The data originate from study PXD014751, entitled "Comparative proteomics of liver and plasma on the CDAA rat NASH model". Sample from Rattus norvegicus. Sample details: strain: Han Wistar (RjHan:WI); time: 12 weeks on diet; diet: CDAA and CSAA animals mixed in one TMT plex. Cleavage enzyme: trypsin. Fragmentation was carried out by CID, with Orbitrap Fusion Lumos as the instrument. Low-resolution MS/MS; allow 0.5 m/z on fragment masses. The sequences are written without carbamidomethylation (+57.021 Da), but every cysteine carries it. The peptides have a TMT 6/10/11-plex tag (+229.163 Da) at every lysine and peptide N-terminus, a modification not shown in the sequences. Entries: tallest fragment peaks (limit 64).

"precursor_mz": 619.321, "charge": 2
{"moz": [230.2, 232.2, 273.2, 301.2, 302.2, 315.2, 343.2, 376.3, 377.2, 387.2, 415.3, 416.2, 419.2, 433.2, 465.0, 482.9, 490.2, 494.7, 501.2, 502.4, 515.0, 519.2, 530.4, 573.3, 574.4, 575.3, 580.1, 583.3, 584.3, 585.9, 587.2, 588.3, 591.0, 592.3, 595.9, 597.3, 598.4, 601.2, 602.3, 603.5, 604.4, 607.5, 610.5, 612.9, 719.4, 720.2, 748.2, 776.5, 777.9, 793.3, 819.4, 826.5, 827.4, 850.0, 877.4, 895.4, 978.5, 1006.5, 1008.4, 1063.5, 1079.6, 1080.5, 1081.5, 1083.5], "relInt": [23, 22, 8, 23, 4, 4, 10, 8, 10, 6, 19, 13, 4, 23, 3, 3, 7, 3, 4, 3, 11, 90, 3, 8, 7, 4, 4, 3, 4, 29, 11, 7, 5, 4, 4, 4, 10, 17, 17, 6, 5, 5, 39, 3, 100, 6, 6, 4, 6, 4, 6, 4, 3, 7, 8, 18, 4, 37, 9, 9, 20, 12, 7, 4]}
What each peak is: 232.2 is y2+ +GR; 519.2 is y5+ +GTE; 748.2 is y7+ +ND; 895.4 is y8+ +F; 343.2 is b1+ +L; 490.2 is b2+ +F; 604.4 is b3+ +N; 719.4 is b4+ +D; 776.5 is b5+ +G; 1006.5 is b7+ +TE; 1063.5 is b8+ +G; 501.2 is y5-H2O+; 587.2 is b3-NH3+; 315.2 is a1+; 978.5 is a7+; 877.4 is b6+ or y8-H2O+; 610.5 is precursor-H2O++; 720.2 is b4+ isotope
What it could be:
1) LFNDGTEGR (99%)
Modifications: only the fixed ones | Molecular formula: C50[13C]4H85N14[15N]O18 | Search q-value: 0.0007 | Protein: Phosphoacetylglucosamine mutase (Pgm3, A6I1U8) | Protein positions: 236-244 | Organism: Rattus norvegicus | Peptide ends: one end was not made by the enzyme